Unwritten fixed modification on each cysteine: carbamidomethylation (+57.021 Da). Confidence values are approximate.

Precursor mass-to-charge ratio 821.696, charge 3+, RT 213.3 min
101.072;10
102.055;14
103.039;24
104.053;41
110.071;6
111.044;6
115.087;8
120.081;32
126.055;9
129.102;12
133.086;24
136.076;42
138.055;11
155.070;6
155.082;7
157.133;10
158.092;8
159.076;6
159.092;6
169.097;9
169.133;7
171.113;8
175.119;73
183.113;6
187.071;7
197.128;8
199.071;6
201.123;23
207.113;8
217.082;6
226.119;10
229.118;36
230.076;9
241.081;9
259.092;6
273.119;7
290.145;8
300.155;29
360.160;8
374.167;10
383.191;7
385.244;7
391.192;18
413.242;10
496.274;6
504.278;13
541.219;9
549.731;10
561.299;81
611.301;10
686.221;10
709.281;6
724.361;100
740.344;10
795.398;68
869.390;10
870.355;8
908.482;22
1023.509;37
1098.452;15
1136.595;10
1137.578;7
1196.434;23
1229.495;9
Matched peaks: y1 = 175.119, y2 = 290.145, y3 = 391.192, y4 = 504.278, y5 = 561.299, y6 = 724.361, y7 = 795.398, y8 = 908.482, y9 = 1023.509, y10 = 1136.595, b2 = 229.118, b3 = 300.155, b4 = 413.242, b6 = 709.281, b10 = 1196.434, y1-NH3 = 158.092, y2-NH3 = 273.119, y3-NH3 = 374.167, b5-H3PO4 = 496.274, b6-H3PO4 = 611.301, b7-H3PO4 = 740.344, b8-H3PO4 = 869.390, b10-H3PO4 = 1098.452, b11-H3PO4 = 1229.495, a2 = 201.123, a4 = 385.244, int DA-CO = 159.076, int GL = 171.113, int DA = 187.071, int TD-H2O = 199.071, int TD = 217.082, int ND = 230.076, int EE-H2O = 241.081, int EE = 259.092, int DML = 360.160, imm. E = 102.055, imm. M = 104.053, imm. Y = 136.076
First choice: LDAIT(ph)DEENDMLDLAYGLTDR (0.99)
Modifications: phosphorylation on T5
Elemental formula: C100H160N25O43PS
Matched intensity: 75%
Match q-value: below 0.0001
Protein's organism: Homo sapiens
Measured neutral mass: 2462.066 Da
Order not shown by the fragments: L1-D2, T5-D6, E7-D10

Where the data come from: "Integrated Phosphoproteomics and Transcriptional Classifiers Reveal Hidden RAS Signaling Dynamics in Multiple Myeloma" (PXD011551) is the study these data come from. Source organism: Homo sapiens. Recorded for this sample: health: multiple myeloma; strain: AMO-1; extract: phosphopeptide enrichment (Fe3+-IMAC). Proteolysis: trypsin. Instrument: Q Exactive Plus (fragmentation by HCD).